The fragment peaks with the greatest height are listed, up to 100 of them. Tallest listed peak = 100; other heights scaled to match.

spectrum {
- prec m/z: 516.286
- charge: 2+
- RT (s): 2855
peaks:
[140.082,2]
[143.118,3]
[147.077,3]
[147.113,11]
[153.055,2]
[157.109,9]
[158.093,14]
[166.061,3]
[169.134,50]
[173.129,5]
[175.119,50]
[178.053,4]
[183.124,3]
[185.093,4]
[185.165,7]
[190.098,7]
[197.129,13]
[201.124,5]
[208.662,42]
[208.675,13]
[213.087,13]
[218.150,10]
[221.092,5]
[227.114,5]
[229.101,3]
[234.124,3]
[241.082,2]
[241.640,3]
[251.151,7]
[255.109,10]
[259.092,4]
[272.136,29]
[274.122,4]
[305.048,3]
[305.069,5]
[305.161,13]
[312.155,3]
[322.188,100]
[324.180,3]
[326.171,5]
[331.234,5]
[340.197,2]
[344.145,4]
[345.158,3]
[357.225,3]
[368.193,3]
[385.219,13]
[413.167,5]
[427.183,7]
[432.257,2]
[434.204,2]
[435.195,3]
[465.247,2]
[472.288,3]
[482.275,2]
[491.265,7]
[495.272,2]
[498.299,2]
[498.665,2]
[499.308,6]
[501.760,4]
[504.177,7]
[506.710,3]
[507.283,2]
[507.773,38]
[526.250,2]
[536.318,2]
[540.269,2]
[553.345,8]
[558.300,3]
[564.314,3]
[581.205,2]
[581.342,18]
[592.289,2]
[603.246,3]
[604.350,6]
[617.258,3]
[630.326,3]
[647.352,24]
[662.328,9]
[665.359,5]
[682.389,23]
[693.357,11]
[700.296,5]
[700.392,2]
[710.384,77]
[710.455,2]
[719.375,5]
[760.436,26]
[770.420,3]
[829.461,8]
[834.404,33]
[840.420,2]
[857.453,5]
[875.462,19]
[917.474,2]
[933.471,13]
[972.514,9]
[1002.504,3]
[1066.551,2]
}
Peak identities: y1 at 175.119 | y2 at 322.188 | y5 at 647.352 | y5++ at 324.180 | y6 at 760.436 | y7 at 875.462 | b2 at 272.136 | b3 at 385.219 | b4 at 482.275 | b4++ at 241.640 | b5 at 581.342 | b6 at 710.384 | b7 at 857.453 | y1-H2O at 157.109 | y1-NH3 at 158.093 | y2-NH3 at 305.161 | y3-NH3 at 434.204 | y5-NH3 at 630.326 | b2-NH3 at 255.109 | b3-NH3 at 368.193 | b4-NH3 at 465.247 | b5-NH3 at 564.314 | b6-NH3 at 693.357 | b7-NH3 at 840.420 | a3 at 357.225 | a5 at 553.345 | a6 at 682.389 | a7 at 829.461 | precursor-H2O++ at 507.283 | precursor-NH3++ at 507.773 | internal PV-CO at 169.134 | internal PV at 197.129 | internal DIP at 326.171
What it could be:
1. RDIPVEFR [confident]
PTMs: none
Molecular formula: C46H74N14O13
Monoisotopic mass: 1030.5560 Da
Explained intensity: 62%
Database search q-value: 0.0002
From protein: Inter-alpha-trypsin inhibitor heavy chain H5 (Itih5, Q8BJD1)
Species: Mus musculus
Precursor neutral mass: 1030.557 Da

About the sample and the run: The sample is from Mus musculus. Recorded for this sample: material: cerebrospinal fluid. The peptides come from proteins digested with trypsin. The measurements used Q Exactive HF as the mass spectrometer and HCD for fragmentation.